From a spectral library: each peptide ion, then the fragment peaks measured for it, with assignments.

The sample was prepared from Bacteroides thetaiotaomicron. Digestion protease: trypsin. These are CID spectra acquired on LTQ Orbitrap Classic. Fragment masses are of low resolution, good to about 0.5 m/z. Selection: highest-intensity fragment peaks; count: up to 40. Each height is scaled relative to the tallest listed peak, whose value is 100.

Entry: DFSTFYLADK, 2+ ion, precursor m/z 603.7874
<pre>
172.1 | 1
217.1 | 1
235.1 | 17 "a2"
245.3 | 2
262.3 | 10 "y2"
263.1 | 22 "b2"
332.2 | 2 "b3-H2O"
333.2 | 11 "y3"
350.2 | 7 "b3"
415.1 | 2
433.2 | 11 "b4-H2O"
446.3 | 9 "y4"
451.1 | 3 "b4"
454.8 | 2
463.8 | 6 "y8-H2O 2+"
546.3 | 1
562.2 | 4
576.9 | 8
580.2 | 12 "b5-H2O"
585.9 | 100
587.4 | 1
594.9 | 81 "precursor-H2O 2+"
743.3 | 2 "b6-H2O"
756.4 | 22 "y6"
761.3 | 7 "b6"
838.3 | 1
856.3 | 3 "b7-H2O"
857.5 | 20 "y7"
874.4 | 10 "b7"
908.4 | 6
909.4 | 1
926.5 | 7 "y8-H2O"
927.4 | 4
944.5 | 88 "y8"
945.4 | 11
1060.3 | 4
</pre>
Posterior probability: 0.99

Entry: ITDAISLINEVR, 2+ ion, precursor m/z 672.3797
<pre>
274.2 | 7 "y2"
373.2 | 3 "a4"
401.3 | 14 "b4"
403.4 | 8 "y3"
470.2 | 3
486.4 | 5 "a5"
496.3 | 6 "b5-H2O"
514.3 | 28 "b5"
517.4 | 48 "y4"
583.1 | 13
601.3 | 8 "b6"
607.2 | 4
613.6 | 4
621.9 | 4
630.5 | 51 "y5"
650.0 | 5
653.4 | 5
654.4 | 8
655.1 | 6
660.3 | 4
662.3 | 3
662.9 | 7
663.6 | 17 "precursor-H2O 2+"
696.3 | 16 "b7-H2O"
714.4 | 20 "b7"
743.5 | 21 "y6"
809.3 | 10
812.5 | 4 "y7-H2O"
813.6 | 4
827.4 | 25 "b8"
830.6 | 100 "y7"
881.4 | 3
941.5 | 5 "b9"
943.6 | 17 "y8"
1014.8 | 5 "y9"
1052.5 | 3 "b10-H2O"
1070.6 | 11 "b10"
1129.8 | 14 "y10"
1151.6 | 5 "b11-H2O"
1169.5 | 21 "b11"
</pre>
Posterior probability: 0.99